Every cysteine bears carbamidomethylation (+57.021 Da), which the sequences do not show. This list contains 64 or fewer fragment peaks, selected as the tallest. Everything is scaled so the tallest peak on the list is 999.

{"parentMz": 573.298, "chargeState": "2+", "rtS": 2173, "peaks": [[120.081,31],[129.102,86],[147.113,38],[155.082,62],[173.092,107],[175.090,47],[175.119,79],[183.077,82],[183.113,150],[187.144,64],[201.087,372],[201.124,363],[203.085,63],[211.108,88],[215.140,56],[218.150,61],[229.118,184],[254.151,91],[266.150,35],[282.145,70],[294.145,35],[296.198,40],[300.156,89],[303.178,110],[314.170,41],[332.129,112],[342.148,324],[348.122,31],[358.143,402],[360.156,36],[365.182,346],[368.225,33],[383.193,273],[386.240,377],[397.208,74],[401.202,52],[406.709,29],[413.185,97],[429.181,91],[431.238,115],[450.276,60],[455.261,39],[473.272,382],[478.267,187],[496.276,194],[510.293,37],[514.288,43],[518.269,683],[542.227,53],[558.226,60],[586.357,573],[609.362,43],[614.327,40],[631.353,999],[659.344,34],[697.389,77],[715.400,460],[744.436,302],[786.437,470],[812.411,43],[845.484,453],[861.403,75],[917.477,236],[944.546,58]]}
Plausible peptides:
- Q[Deamidated]VMAELSPAAK (prob. 0.99)
Mods: deamidation on Q1 | Molecular formula: C49H84N12O17S | Intensity explained: 40% | Protein match: Interferon gamma (IFNG, P01579) | Species: Homo sapiens
Peaks accounted for: 147.11: y1, 218.15: y2, 386.24: y4, 473.27: y5, 586.36: y6, 715.40: y7, 786.44: y8, 917.48: y9, 229.12: b2, 360.16: b3, 129.10: y1-H2O, 455.26: y5-H2O, 697.39: y7-H2O, 211.11: b2-H2O, 342.15: b3-H2O, 413.19: b4-H2O, 542.23: b5-H2O, 201.12: a2, 314.17: int(AEL), 332.13: int(MAE), 401.20: int(AELS)

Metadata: This sample is of Homo sapiens origin. Fragmentation = HCD.